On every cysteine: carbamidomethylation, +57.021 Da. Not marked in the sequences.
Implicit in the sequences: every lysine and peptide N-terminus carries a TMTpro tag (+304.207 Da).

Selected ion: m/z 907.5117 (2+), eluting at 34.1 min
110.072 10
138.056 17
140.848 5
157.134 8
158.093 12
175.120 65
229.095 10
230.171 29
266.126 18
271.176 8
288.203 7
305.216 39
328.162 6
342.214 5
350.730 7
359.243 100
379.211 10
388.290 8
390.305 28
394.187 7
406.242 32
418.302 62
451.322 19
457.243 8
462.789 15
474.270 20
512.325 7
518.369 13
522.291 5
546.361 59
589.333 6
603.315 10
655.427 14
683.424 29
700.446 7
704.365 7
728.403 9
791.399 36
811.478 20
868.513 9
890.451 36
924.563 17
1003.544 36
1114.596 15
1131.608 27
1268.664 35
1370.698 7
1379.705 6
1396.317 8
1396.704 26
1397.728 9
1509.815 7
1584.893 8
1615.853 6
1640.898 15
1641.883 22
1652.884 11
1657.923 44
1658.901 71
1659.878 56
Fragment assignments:
y1 175.120
y2 288.203
y3 359.243
y4 474.270
y5 603.315
y6 704.365
y7 791.399
y8 890.451
y9 1003.544
y10 1131.608
y11 1268.664
y12 1396.704
b1 418.302
b2 546.361
b3 683.424
b4 811.478
b5 924.563
b6^2+ 512.325
b10^2+ 728.403
y1-NH3 158.093
y2-NH3 271.176
y3-NH3 342.214
y4-NH3 457.243
y10-NH3 1114.596
y12-NH3 1379.705
b11-NH3 1509.815
a1 390.305
a2 518.369
a3 655.427
internal-QH 266.126
internal-HQL 379.211
internal-QHQ 394.187
immonium H 110.072
tag ion 305.216
Proposed peptide: LQHQLVSTEDALR
Confidence: high, 99%
Modified residues: only the fixed ones; Chemical formula: C72[13C]7H133N21[15N]2O25; Monoisotopic mass: 1813.0019 Da; Precursor error: +3.9 ppm; Share of listed intensity explained: 65%; Backbone bonds with an ion: 12 of 12; Observed mass: 1813.009 Da

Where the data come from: In terms of species, the sample is from Mus musculus. Sample conditions: material: medial prefrontal cortex. Digestion was done with trypsin. For these measurements the instrument was Orbitrap Fusion Lumos.